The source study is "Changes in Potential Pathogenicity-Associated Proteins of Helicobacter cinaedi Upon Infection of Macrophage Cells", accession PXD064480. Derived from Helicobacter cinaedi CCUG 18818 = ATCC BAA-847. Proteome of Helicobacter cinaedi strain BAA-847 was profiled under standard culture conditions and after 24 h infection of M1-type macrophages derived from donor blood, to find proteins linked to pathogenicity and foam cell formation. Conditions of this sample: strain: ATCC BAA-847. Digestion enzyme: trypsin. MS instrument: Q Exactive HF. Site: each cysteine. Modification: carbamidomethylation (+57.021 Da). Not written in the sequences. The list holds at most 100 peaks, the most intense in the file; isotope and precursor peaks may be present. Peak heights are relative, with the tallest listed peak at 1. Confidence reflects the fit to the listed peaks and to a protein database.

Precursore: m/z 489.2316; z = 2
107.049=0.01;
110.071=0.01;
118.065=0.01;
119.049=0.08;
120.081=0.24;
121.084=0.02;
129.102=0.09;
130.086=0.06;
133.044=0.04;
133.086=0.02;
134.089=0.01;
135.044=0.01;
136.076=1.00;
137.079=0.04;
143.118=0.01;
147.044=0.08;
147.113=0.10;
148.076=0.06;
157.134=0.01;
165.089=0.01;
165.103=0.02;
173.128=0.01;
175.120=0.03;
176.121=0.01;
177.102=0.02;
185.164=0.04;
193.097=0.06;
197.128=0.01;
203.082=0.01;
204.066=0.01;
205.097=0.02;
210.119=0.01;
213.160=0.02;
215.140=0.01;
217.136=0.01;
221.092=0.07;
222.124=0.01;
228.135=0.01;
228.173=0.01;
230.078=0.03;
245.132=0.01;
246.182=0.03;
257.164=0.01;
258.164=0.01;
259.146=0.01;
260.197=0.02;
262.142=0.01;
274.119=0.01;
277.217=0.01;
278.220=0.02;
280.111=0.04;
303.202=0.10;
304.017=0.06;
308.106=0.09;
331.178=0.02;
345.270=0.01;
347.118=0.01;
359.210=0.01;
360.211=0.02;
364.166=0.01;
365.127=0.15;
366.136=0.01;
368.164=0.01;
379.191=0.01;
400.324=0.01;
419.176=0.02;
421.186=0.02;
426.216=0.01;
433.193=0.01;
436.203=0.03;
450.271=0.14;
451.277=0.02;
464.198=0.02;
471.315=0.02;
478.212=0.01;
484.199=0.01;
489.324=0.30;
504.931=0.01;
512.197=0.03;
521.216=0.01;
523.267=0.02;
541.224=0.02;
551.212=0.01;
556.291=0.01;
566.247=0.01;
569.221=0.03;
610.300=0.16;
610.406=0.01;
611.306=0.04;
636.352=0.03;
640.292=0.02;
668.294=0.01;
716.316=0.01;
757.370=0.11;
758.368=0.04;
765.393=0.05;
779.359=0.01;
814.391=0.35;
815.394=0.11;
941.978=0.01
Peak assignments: 136.076 imm. Y, 814.391 y7, 120.081 imm. F, 610.300 y5, 365.127 int. GFC, 450.271 y4, 757.370 y6, 815.394 y7 13C, 147.113 y1, 303.202 y3, 129.102 y1-H2O, 308.106 int. FC, 221.092 b2, 193.097 a2, 130.086 y1-NH3, 137.079 imm. Y 13C, 133.044 imm. C(cam), 611.306 y5 13C, 280.111 int. FC-CO, 758.368 y6 13C, 246.182 y2, 512.197 int. GFCF, 464.198 int. CFGV, 451.277 y4 13C, 205.097 int. GF, 177.102 int. GF-CO, 121.084 imm. F 13C, 379.191 y6²⁺, 368.164 b3, 203.082 b2-H2O
Hits:
* YGFCFGVK [confident, 99%]
Mods: only the fixed ones
Monoisotopic mass: 976.4477 Da
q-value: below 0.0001
Protein match: 4-hydroxy-3-methylbut-2-enyl diphosphate reductase (ispH, A0AAI8MLJ8)
Organism: Helicobacter cinaedi
Measured neutral mass: 976.449 Da
Order not fixed by the main ion series: none